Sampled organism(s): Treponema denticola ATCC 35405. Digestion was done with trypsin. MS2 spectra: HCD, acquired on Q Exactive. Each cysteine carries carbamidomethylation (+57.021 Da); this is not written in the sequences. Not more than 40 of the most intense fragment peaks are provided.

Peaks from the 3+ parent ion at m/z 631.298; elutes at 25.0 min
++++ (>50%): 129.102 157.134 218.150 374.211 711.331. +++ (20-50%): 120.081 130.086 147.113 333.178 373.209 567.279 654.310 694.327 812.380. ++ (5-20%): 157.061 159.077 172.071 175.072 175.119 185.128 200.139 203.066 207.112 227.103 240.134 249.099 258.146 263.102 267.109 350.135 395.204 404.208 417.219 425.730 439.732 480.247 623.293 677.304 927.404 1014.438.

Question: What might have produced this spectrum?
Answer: ALKEHGNGASDTGSSFDAK (firm, 99%)

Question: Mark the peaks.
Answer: [(147.113, "y1"), (218.150, "y2"), (333.178, "y3"), (480.247, "y4"), (567.279, "y5"), (654.310, "y6"), (711.331, "y7"), (812.380, "y8"), (927.404, "y9"), (1014.438, "y10"), (185.128, "b2"), (404.208, "b8^2+"), (439.732, "b9^2+"), (129.102, "y1-H2O"), (130.086, "y1-NH3"), (200.139, "y2-H2O"), (395.204, "b8-H2O^2+"), (157.134, "a2"), (157.061, "SS-H2O internal"), (159.077, "AS internal"), (172.071, "GN internal"), (175.072, "SS internal"), (203.066, "SD internal"), (240.134, "KE-H2O internal"), (249.099, "EH-H2O internal"), (258.146, "KE internal"), (263.102, "FD internal"), (267.109, "EH internal"), (350.135, "SFD internal"), (120.081, "imm F")]

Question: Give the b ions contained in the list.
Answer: b2, b8 and b9.

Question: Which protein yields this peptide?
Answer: KaiC-like domain-containing protein (TDE_1050, Q73NV2), residues 202 to 220.

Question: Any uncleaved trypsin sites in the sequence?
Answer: 1 found, after K3.

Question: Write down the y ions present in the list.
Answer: y1, y2, y3, y4, y5, y6, y7, y8, y9 and y10.